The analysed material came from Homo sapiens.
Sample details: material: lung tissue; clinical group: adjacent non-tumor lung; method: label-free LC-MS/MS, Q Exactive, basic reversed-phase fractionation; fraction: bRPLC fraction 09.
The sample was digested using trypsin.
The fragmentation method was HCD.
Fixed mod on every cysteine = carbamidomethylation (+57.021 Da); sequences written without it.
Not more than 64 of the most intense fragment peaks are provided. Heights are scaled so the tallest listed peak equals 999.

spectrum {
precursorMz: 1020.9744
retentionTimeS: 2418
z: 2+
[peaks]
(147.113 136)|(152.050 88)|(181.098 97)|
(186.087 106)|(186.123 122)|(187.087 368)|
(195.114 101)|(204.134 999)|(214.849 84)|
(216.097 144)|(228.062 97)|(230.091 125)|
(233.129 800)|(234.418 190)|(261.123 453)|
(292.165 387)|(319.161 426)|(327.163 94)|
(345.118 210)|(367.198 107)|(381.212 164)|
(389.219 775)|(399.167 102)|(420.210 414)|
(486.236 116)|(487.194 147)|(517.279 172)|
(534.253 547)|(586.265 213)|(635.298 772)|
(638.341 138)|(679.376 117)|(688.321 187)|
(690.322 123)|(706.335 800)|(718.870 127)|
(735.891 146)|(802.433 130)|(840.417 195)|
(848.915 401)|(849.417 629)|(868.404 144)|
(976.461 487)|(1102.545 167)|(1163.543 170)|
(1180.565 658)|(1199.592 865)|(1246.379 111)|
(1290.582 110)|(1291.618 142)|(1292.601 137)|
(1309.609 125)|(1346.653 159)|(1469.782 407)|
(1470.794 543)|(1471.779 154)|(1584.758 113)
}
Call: (carb)-WDPYKQGFGNVATNTDGK (confidence 99%)
Modifications: carbamylation on the N-terminus
Explained intensity: 64%
Cleavages seen: 12 of 17
From protein: Fibrinogen beta chain (FGB, P02675)
Position in protein: 296-313
Neutral mass: 2039.934 Da
Order not fixed by the main ion series: P3-Y4, K5-Q6, G7-F8, G9-V11
Fragment ions:
204.13	y2
233.13	PY-CO internal
706.34	y7
389.22	PYK internal
635.30	y6
1180.57	y12
849.42	y16++ 13C
534.25	y5
976.46	y10
261.12	PY internal
319.16	y3
420.21	y4
848.92	y16++
292.17	YK internal
345.12	b2
840.42	y16-NH3++
688.32	y7-H2O
517.28	PYKQ internal
1163.54	y12-NH3
216.10	TN internal
147.11	y1
718.87	y14++
230.09	b1
186.12	y2-H2O
186.09	QG internal